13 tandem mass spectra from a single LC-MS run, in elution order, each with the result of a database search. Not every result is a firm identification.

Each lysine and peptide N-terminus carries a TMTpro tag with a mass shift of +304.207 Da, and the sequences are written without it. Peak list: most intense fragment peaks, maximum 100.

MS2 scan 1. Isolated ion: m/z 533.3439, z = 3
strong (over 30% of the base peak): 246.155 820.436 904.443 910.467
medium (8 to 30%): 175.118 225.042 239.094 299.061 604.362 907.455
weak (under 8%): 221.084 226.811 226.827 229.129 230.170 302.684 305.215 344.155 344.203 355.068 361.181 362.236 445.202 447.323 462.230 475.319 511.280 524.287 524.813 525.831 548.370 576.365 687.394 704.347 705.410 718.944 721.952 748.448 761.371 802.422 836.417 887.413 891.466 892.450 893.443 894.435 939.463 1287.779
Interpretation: unidentified
Several fragments fit a peptide of similar m/z: GLETDAR, 2+, precursor 533.30. Ions: y_1 175.12, y_2 246.16, y_3 361.18, y_4 462.23, b_2 475.32, b_3 604.36, b_4 705.41, b_5 820.44

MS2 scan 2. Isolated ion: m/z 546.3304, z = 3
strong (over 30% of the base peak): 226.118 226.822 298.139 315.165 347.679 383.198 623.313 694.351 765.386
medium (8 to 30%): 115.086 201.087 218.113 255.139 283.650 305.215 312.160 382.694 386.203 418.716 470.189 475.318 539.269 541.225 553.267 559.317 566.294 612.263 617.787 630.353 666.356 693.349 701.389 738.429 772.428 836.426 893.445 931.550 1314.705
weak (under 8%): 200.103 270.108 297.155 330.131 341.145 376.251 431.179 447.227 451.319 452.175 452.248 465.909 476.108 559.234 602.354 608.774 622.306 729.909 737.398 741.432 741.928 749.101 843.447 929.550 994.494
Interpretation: M[+15.9949]GGGMKK, 25%
Peak annotations:
- tag ion, 305.22
- y_1, 451.32
- b_1, 452.25
- b_4-CH4SO, 559.32
- b_3, 566.29
- b_4, 623.31

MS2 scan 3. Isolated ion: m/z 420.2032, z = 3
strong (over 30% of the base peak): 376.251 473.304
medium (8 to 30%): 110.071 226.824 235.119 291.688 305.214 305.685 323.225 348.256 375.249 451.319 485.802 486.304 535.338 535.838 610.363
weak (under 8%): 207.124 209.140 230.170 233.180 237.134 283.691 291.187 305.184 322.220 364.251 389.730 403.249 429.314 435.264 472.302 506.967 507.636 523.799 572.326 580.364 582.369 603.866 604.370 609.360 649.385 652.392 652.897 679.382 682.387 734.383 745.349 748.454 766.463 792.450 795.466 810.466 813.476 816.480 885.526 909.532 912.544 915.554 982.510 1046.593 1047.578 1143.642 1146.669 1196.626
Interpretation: unassigned

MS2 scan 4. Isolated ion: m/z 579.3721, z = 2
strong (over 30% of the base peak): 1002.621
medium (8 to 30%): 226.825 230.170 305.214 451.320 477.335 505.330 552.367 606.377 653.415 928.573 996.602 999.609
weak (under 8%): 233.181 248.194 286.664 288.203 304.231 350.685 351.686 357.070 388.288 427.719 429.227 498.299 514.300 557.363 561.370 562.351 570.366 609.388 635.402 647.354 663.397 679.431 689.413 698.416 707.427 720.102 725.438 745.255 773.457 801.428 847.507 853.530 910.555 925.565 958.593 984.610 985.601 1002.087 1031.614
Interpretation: unidentified

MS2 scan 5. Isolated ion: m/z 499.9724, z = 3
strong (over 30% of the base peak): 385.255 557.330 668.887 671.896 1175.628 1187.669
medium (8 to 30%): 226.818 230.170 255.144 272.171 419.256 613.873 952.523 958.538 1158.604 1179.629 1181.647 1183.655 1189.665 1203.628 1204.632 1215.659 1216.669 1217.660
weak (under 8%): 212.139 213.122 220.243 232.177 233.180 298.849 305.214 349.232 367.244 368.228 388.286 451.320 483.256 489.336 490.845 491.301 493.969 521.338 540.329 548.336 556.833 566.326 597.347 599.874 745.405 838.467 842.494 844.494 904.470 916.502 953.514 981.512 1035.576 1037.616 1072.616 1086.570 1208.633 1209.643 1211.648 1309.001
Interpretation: NFKDLPR, 45%
Peak annotations:
- y_2-NH3, 255.14
- y_2, 272.17
- tag ion, 305.21
- y_3-H2O, 367.24
- y_3-NH3, 368.23
- y_3, 385.26
- b_1, 419.26
- y_4-NH3, 483.26
- b_3-NH3 2+, 491.30
- prec-H2O 3+, 493.97
- y_6 2+, 540.33
- b_4 2+, 557.33
- b_2, 566.33
- b_5 2+, 613.87

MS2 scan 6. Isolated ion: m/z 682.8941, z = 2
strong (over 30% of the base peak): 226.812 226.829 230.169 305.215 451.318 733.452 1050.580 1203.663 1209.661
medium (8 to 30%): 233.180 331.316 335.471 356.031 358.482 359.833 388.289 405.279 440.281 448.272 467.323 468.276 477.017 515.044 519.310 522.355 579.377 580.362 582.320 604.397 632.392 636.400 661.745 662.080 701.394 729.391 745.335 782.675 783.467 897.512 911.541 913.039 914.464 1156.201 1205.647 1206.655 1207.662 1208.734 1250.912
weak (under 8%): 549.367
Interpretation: no reliable match

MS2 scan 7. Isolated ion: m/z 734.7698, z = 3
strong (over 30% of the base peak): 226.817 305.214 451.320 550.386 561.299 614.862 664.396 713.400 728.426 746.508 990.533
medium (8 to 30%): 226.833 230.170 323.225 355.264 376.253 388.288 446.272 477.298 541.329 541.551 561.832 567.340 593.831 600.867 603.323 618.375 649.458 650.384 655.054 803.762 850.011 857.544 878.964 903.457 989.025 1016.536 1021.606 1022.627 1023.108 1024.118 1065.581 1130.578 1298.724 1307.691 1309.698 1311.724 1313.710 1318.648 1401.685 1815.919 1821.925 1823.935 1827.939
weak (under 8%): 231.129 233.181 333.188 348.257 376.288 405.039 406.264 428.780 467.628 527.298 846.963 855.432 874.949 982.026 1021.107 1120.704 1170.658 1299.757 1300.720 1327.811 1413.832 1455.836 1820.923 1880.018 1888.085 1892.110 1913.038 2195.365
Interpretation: no peptide assigned

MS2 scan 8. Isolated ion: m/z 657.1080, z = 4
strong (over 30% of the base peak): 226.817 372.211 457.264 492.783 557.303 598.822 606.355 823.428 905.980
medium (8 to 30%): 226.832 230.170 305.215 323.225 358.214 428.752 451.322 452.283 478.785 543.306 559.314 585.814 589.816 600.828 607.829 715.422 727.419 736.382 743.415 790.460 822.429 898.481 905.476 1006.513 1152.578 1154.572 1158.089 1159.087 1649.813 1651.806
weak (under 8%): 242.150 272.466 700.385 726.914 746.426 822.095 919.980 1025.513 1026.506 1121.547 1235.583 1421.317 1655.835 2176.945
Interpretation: no confident match

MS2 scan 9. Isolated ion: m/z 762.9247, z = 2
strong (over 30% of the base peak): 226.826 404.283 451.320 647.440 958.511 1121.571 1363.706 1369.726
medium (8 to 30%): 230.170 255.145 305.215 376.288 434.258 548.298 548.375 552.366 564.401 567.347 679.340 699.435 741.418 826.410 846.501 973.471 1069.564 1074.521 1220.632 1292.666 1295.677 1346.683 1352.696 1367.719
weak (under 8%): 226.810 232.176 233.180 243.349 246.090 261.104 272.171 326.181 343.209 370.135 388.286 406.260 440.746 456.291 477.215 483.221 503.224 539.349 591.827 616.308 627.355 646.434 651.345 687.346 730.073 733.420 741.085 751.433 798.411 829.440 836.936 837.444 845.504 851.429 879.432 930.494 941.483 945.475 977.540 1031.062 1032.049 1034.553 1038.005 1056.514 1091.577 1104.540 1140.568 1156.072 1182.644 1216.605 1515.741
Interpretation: ENMFFTK, 90%
Formula: C58[13C]14H111N11[15N]4O18S
Peak annotations:
- tag ion, 305.22
- a_1, 406.26
- b_1, 434.26
- y_1, 451.32
- b_2, 548.30
- y_2, 552.37
- a_3, 651.35
- b_3, 679.34
- y_3, 699.44
- a_4, 798.41
- b_4, 826.41
- y_4, 846.50
- a_5, 945.48
- b_5, 973.47
- y_5, 977.54
- b_6-H2O, 1056.51
- b_6, 1074.52
- y_6, 1091.58
Probable co-eluting peptide: VYPSFGNLAPR, 2+, precursor 762.93. Ions: y_2 272.17, y_3 343.21, y_4 456.29, b_2 567.35, y_6 627.36, b_4 751.43, y_9 958.51, b_7 1069.56, y_10 1121.57, b_8 1182.64

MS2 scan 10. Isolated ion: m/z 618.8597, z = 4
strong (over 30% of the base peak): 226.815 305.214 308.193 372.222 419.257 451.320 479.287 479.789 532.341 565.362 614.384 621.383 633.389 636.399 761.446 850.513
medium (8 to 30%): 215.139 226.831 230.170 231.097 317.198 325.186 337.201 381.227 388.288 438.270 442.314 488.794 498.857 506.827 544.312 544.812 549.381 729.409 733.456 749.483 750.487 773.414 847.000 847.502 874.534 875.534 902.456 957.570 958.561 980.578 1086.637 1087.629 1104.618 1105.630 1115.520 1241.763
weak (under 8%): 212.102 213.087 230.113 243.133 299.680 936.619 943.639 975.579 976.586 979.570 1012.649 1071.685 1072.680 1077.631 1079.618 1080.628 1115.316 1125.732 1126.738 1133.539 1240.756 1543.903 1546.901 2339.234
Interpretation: SFSFESGSLETLKK, 90%
Formula: C94[13C]21H185N19[15N]6O33
Peak annotations:
- tag ion, 305.21
- y_2 2+, 442.31
- y_1, 451.32
- y_3 2+, 498.86
- y_4 2+, 549.38
- b_4, 773.41
- y_10 2+, 850.51
- b_5, 902.46
- b_8, 1133.54

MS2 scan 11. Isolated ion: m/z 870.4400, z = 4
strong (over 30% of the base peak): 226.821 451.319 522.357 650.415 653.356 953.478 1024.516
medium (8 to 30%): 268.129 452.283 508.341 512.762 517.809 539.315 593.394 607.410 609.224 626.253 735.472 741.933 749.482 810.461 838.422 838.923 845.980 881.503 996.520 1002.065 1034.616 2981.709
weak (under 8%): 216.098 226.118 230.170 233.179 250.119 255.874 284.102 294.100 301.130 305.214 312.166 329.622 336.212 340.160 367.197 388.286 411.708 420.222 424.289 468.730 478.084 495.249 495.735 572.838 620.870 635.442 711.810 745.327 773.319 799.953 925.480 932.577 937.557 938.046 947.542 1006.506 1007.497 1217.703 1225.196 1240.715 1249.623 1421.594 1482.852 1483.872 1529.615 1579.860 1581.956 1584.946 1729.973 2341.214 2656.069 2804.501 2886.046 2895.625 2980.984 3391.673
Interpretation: FSNWNAPQNGGGDFFTGTNQPTSVGAAK, 90%
Formula: C142[13C]14H230N38[15N]4O48
Peak annotations:
- internal TN, 216.10
- internal PQ, 226.12
- internal NW, 301.13
- tag ion, 305.21
- internal PQN, 340.16
- a_1, 424.29
- y_1, 451.32
- b_1, 452.28
- y_8 2+, 517.81
- y_2, 522.36
- b_2, 539.32
- y_9-H2O 2+, 572.84
- y_3, 593.39
- y_4, 650.42
- b_3, 653.36
- y_5, 749.48
- a_5, 925.48
- y_7, 937.56
- b_5, 953.48
- a_6, 996.52
- b_6-H2O, 1006.51
- b_6-NH3, 1007.50
- b_6, 1024.52
- y_8, 1034.62
- b_8, 1249.62

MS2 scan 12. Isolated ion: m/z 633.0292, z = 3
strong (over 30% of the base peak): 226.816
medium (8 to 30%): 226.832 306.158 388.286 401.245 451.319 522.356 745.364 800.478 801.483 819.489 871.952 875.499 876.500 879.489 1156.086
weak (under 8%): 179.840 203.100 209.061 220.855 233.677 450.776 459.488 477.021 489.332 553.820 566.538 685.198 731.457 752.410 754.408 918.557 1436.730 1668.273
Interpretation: unknown

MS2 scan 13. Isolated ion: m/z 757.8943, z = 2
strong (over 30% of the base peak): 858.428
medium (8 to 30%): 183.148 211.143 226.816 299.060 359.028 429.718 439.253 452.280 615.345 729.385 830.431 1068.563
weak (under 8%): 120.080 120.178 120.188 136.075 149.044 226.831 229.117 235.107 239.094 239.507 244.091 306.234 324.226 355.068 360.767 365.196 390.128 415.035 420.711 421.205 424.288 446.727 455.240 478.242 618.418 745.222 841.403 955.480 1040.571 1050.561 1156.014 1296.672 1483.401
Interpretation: unassigned

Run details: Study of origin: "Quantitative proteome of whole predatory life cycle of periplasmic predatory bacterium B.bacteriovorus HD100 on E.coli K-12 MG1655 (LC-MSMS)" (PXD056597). The sample comes from Bdellovibrio bacteriovorus HD100. Experimental condition: strain: HD100 and K-12 MG1655; material: cell pellet; genotype: wild type; medium: Ca/HEPES buffer. enzyme=trypsin. Measurements were performed with Orbitrap Fusion Lumos as the instrument.